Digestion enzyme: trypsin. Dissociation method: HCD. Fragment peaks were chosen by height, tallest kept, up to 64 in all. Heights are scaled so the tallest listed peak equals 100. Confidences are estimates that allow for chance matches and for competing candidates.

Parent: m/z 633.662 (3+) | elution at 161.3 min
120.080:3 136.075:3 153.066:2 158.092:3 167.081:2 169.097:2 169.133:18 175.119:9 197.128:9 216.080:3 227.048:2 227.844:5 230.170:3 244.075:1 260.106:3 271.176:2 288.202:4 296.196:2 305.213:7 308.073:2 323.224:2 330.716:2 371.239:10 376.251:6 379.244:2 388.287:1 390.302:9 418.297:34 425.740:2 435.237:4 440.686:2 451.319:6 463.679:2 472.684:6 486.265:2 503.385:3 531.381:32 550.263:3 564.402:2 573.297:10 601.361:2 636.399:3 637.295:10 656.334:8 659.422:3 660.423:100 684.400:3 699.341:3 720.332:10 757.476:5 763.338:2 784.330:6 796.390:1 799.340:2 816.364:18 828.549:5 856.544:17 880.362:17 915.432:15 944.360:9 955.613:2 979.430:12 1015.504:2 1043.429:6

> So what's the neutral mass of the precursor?
That works out to 1897.964 Da: (m/z − 1.00728) × 3.

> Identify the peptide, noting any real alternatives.
[+304.2071]-LLEPVVC[+57.0215]M[+15.9949]SDM[+15.9949]LR
Confidence: 99%
Also possible: -

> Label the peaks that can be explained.
ion	m/z
y1-NH3	158.092
int PV-CO	169.133
y1	175.119
int PV	197.128
int VC[+57.0215]	260.106
y2-NH3	271.176
y2	288.202
int PVV	296.196
cleaved tag	305.213
int C[+57.0215]M[+15.9949]	308.073
y3-CH4SO	371.239
a1	390.302
b1	418.297
y3	435.237
y7-CH4SO++	440.686
y7-H2O++	463.679
y7++	472.684
y4-CH4SO	486.265
a2	503.385
b2	531.381
y4	550.263
y5-CH4SO	573.297
y5	637.295
b3	660.423
y6-CH4SO	720.332
b4	757.476
y6	784.330
a5	828.549
b5	856.544
y7-CH4SO	880.362
y7	944.360
b6	955.613
y8-CH4SO	979.430
y8	1043.429